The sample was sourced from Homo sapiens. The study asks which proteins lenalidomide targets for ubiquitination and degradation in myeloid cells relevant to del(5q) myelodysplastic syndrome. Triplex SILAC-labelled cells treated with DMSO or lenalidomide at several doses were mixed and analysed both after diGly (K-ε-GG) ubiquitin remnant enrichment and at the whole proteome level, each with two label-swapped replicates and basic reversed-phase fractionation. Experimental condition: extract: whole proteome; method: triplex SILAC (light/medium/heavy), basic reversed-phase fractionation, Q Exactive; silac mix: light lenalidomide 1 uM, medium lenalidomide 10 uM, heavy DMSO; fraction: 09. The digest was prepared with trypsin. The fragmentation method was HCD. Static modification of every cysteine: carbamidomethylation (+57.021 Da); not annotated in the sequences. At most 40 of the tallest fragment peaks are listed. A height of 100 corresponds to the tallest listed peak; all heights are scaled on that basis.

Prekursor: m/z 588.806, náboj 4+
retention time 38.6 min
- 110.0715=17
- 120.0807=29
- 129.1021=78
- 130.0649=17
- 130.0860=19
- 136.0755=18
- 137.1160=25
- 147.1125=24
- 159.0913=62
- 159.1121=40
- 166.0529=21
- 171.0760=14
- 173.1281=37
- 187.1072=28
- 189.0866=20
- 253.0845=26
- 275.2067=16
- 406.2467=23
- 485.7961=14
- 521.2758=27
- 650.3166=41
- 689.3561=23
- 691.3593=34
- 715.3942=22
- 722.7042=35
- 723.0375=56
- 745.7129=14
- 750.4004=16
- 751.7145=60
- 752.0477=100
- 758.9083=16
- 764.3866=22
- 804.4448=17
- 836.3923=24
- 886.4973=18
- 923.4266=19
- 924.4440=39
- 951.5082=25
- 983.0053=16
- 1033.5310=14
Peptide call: VSTTYNKRPLPATSWEDMKK - probable
Molecular formula: C104H166N28O32S
Share of listed intensity explained: 65%
Bonds covered: 9 of 19
From protein: Zinc finger CCHC domain-containing protein 9 (ZCCHC9, Q8N567)
Matched peaks:
y1-H2O 129.1021
y1-NH3 130.0860
imm Y 136.0755
y1 147.1125
imm W 159.0913
a2 159.1121
internal ST-H2O 171.0760
b2 187.1072
internal ST 189.0866
y2 275.2067
y3 406.2467
y4 521.2758
y5 650.3166
b13++ 715.3942
y18+++ 722.7042
y18+++ iso1 723.0375
b14-NH3++ 750.4004
y19+++ 751.7145
y19+++ iso1 752.0477
b14++ 758.9083
y6 836.3923
y7 923.4266